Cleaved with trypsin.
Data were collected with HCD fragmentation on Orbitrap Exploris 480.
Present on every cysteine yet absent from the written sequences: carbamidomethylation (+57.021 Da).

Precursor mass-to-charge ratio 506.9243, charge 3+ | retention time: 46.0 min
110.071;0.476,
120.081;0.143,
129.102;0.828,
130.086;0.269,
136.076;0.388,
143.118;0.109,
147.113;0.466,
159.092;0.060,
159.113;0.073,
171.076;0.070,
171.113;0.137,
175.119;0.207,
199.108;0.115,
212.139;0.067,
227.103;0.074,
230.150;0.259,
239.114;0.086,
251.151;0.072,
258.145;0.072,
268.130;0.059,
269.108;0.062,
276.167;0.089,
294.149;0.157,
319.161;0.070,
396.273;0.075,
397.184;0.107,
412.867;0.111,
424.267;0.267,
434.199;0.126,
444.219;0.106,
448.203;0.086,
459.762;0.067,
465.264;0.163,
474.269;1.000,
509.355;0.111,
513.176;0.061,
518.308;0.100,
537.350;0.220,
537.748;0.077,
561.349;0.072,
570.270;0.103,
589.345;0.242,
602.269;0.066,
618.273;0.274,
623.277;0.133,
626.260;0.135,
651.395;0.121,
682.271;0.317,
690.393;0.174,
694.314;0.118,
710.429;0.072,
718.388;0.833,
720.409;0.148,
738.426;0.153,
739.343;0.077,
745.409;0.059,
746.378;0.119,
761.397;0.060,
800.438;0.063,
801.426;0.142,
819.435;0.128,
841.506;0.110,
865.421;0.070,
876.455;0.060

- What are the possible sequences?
  1. RPGLINSVSM[+15.9949]EGDK: almost certain

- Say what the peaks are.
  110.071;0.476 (n/a),
120.081;0.143 (n/a),
129.102;0.828 (y1-H2O),
130.086;0.269 (y1-NH3),
136.076;0.388 (n/a),
143.118;0.109 (n/a),
147.113;0.466 (y1),
159.092;0.060 (n/a),
159.113;0.073 (n/a),
171.076;0.070 (n/a),
171.113;0.137 (n/a),
175.119;0.207 (n/a),
199.108;0.115 (n/a),
212.139;0.067 (n/a),
227.103;0.074 (n/a),
230.150;0.259 (n/a),
239.114;0.086 (n/a),
251.151;0.072 (n/a),
258.145;0.072 (n/a),
268.130;0.059 (n/a),
269.108;0.062 (n/a),
276.167;0.089 (n/a),
294.149;0.157 (n/a),
319.161;0.070 (y3),
396.273;0.075 (a4),
397.184;0.107 (n/a),
412.867;0.111 (n/a),
424.267;0.267 (b4),
434.199;0.126 (n/a),
444.219;0.106 (n/a),
448.203;0.086 (y4),
459.762;0.067 (n/a),
465.264;0.163 (n/a),
474.269;1.000 (n/a),
509.355;0.111 (a5),
513.176;0.061 (n/a),
518.308;0.100 (n/a),
537.350;0.220 (b5),
537.748;0.077 (n/a),
561.349;0.072 (n/a),
570.270;0.103 (n/a),
589.345;0.242 (n/a),
602.269;0.066 (n/a),
618.273;0.274 (y6-CH4SO),
623.277;0.133 (n/a),
626.260;0.135 (n/a),
651.395;0.121 (b6),
682.271;0.317 (y6),
690.393;0.174 (n/a),
694.314;0.118 (n/a),
710.429;0.072 (a7),
718.388;0.833 (n/a),
720.409;0.148 (b7-H2O),
738.426;0.153 (b7),
739.343;0.077 (n/a),
745.409;0.059 (n/a),
746.378;0.119 (n/a),
761.397;0.060 (n/a),
800.438;0.063 (n/a),
801.426;0.142 (n/a),
819.435;0.128 (n/a),
841.506;0.110 (n/a),
865.421;0.070 (n/a),
876.455;0.060 (n/a)
Likely also present: HMEDLLQK (2+, m/z 507.26): b2 269.108, b4 513.176, b5 626.260, b6 739.343, y6 745.409, y7 876.455